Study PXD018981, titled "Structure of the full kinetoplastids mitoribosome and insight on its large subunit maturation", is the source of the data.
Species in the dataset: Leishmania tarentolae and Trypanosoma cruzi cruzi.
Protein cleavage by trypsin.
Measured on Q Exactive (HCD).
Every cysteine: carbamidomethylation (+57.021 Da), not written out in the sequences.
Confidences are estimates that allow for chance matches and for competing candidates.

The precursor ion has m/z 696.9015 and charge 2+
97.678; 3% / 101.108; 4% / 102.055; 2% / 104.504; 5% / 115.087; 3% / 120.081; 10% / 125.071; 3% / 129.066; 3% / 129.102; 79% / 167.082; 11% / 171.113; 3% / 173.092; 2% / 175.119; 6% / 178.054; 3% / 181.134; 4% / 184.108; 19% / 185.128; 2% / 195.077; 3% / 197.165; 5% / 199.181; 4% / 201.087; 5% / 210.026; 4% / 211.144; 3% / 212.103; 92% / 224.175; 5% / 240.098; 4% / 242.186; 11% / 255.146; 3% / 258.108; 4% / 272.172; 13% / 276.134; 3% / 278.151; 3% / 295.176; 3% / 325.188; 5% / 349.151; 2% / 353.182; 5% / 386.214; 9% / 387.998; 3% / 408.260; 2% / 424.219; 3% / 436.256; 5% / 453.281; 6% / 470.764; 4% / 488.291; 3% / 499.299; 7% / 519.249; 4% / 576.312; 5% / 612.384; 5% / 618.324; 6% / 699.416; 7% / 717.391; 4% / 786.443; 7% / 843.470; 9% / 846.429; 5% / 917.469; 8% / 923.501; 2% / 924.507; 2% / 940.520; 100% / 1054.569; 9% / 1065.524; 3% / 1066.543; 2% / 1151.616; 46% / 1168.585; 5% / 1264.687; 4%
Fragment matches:
* 101.11 = a1
* 175.12 = y1
* 184.11 = int PN-28
* 211.14 = int LP
* 212.10 = int PN
* 224.18 = b2-18
* 242.19 = b2
* 255.15 = y2-17
* 272.17 = y2
* 295.18 = b6-18^2
* 325.19 = int LPN
* 386.21 = y3
* 436.26 = b4-17
* 453.28 = b4
* 470.76 = y9^2
* 499.30 = y4
* 576.31 = y11^2
* 612.38 = y5
* 699.42 = y6
* 786.44 = y7
* 843.47 = y8
* 923.50 = y9-17
* 924.51 = y9-17 iso1
* 940.52 = y9
* 1054.57 = y10
* 1151.62 = y11
ID: KLPNPGSSLLNPR
Chance of being right: 99%
Not ruled out: none in contention
Mods: none
Formula: C61H105N19O18
Theoretical neutral mass: 1391.7885 Da
Error: -0.0 ppm
Intensity explained: 63%
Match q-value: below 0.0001
Source protein: Kinteoplast poly(A) polymerase complex 1 subunit (LtaPh_3228700, A0A640KPE5)
Residues: 13-25
Protein's organism: Leishmania tarentolae
Observed mass: 1391.788 Da